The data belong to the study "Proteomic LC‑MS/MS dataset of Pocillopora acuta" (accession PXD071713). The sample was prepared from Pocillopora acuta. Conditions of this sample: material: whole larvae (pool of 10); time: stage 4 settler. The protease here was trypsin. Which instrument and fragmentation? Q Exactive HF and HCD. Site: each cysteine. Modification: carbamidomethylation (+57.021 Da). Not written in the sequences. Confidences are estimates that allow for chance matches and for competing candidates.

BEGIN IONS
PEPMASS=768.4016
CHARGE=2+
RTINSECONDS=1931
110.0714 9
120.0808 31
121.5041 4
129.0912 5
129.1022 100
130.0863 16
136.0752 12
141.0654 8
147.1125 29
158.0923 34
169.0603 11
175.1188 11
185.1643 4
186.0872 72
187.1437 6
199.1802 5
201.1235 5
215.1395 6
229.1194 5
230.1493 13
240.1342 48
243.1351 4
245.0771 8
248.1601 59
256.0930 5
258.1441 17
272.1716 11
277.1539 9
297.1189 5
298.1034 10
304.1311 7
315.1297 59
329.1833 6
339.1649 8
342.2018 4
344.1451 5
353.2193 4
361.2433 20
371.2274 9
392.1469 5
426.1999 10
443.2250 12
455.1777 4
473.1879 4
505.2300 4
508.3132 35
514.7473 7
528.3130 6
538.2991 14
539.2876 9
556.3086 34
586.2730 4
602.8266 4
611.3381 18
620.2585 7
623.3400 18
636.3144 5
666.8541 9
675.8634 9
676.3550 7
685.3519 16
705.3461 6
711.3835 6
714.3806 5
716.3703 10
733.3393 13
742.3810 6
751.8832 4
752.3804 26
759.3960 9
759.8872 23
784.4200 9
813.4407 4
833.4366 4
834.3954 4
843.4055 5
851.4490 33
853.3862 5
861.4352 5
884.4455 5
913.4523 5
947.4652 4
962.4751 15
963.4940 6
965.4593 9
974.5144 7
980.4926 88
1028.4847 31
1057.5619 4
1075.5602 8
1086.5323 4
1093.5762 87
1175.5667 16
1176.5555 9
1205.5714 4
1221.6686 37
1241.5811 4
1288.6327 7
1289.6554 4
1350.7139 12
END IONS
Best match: DRWQEVVDFITK
Confidence: toss-up, 60%
Not ruled out: DRWQVEVDFITK, long shot, 30%
Precursor neutral mass: 1534.789 Da
Explained peaks, taking the likeliest candidate: 120.0808 imm F; 129.1022 y1-H2O; 130.0863 y1-NH3; 147.1125 y1; 230.1493 y2-H2O; 248.1601 y2; 361.2433 y3; 508.3132 y4; 514.7473 b8²⁺; 586.2730 b4; 623.3400 y5; 636.3144 b10-NH3²⁺; 759.3960 precursor-H2O²⁺; 759.8872 precursor-NH3²⁺; 913.4523 b7; 1028.4847 b8; 1288.6327 b10